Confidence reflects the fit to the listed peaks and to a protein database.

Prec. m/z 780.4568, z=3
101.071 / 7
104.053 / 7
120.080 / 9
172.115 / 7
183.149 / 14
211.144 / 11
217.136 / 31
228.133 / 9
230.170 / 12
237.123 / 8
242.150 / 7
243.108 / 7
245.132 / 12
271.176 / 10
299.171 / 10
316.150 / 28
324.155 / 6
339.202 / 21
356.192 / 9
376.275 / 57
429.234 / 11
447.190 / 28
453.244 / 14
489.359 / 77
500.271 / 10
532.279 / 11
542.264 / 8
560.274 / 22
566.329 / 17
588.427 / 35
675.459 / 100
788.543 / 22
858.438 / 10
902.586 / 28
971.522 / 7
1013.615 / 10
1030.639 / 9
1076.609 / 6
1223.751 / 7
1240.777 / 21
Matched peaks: 376.275 y1 +K(+229.16), 489.359 y2 +L, 588.427 y3 +V, 675.459 y4 +S, 788.543 y5 +L, 902.586 y6 +N, 1030.639 y7 +Q, 1240.777 y9 +PL, 245.132 b2 +MI, 447.190 b4 +SD, 560.274 b5 +L, 858.438 b9, 971.522 b10 +I, 1013.615 y7-NH3, 1223.751 y9-NH3, 542.264 b5-H2O, 217.136 a2, 532.279 a5, 183.149 internal PL-CO, 211.144 internal PL, 228.133 internal NL, 242.150 internal IQ, 243.108 internal QN, 299.171 internal GIQ, 316.150 internal ISD, 339.202 internal IQP, 356.192 internal LQN, 429.234 internal ISDL, 453.244 internal PLQN, 566.329 internal PLQNL, 101.071 imm Q, 104.053 imm M, 230.170 whole tag
Ranking: {"MISDLIAGGIQPLQNLSVLK(+229.16)": "very high, 99%"}
Modified residues: a TMT 6/10/11-plex tag on K20; Monoisotopic mass: 2338.3497 Da; Precursor error: -0.5 ppm; Share of listed intensity explained: 92%; Backbone bonds with an ion: 13 of 19; Source protein: maleylacetoacetate isomerase (GSTZ1, A0ABI7ZPM4); Residues: 108-127; Neutral mass: 2338.349 Da; Residues whose order the peaks leave open: M1-I2, S3-D4, I6-G9, P12-L13

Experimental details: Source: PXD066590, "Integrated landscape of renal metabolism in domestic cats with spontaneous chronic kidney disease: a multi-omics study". The sample was taken from Felis catus. Recorded for this sample: material: kidney medulla. Protein digestion was performed with trypsin. The peptides were measured on Orbitrap Fusion Lumos.